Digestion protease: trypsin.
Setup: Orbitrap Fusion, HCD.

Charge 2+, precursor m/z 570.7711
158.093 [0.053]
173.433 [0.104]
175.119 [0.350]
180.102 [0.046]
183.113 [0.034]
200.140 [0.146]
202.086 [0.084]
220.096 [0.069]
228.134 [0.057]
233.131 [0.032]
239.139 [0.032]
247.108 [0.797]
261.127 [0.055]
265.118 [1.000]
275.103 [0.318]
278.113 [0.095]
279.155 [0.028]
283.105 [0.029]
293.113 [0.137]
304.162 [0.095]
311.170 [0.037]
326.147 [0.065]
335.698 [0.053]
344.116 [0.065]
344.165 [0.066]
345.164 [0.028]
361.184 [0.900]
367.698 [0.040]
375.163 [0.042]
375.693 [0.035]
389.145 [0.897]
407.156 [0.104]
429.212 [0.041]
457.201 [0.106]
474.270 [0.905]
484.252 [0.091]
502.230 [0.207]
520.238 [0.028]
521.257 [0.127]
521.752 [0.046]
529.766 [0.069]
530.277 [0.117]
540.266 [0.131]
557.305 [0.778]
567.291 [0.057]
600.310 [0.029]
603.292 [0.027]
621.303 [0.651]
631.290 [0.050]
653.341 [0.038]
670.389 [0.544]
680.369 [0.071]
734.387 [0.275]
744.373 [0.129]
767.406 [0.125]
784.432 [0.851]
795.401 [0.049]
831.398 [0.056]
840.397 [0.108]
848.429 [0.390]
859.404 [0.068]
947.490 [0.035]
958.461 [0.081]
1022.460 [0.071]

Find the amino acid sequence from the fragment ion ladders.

Precursor (2+) at m/z 570.7711: neutral mass 1139.528 Da.

The y-ion series, read from the C-terminus, with a start of 19.018 (water plus a proton):
y1 175.119: +156.101 = R
y2 304.162: +129.043 = E
y3 361.184: +57.022 = G
y4 474.270: +113.086 = L/I
y5 621.303: +147.033 = M(+15.99)
y6 734.387: +113.084 = L/I
y7 848.429: +114.042 = N
What remains between the final y ion and the whole peptide (MH+)? 292.11 = a gap (could be E + Y, in either order)

b series | from N-terminus | start H+ (1.007):
b2 293.113: +292.106 = a gap (could be E + Y, in either order)
b3 407.156: +114.043 = N
b4 520.238: +113.082 = L/I

The steps fix [292.106 Da]NLM(+15.99)LGER, where a mass stands for residues that they leave open. Any L could be I.

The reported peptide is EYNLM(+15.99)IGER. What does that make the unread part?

EY weighs 292.106, for the gap of 292.106.
Its calculated mass is 1139.528 Da, and the precursor gives 1139.528.

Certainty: 99%
Fragment matches: 158.093 (y1-NH3) | 175.119 (y1) | 200.140 (NL-CO internal) | 228.134 (NL internal) | 233.131 (LM(+15.99)-CO internal) | 261.127 (LM(+15.99) internal) | 265.118 (a2) | 275.103 (b2-H2O) | 278.113 (YN internal) | 293.113 (b2) | 304.162 (y2) | 335.698 (y6-CH4SO++) | 361.184 (y3) | 367.698 (y6++) | 389.145 (b3-H2O) | 407.156 (b3) | 474.270 (y4) | 502.230 (b4-H2O) | 520.238 (b4) | 557.305 (y5-CH4SO) | 603.292 (y5-H2O) | 621.303 (y5) | 670.389 (y6-CH4SO) | 734.387 (y6) | 784.432 (y7-CH4SO) | 831.398 (y7-NH3) | 848.429 (y7) | 947.490 (y8-CH4SO)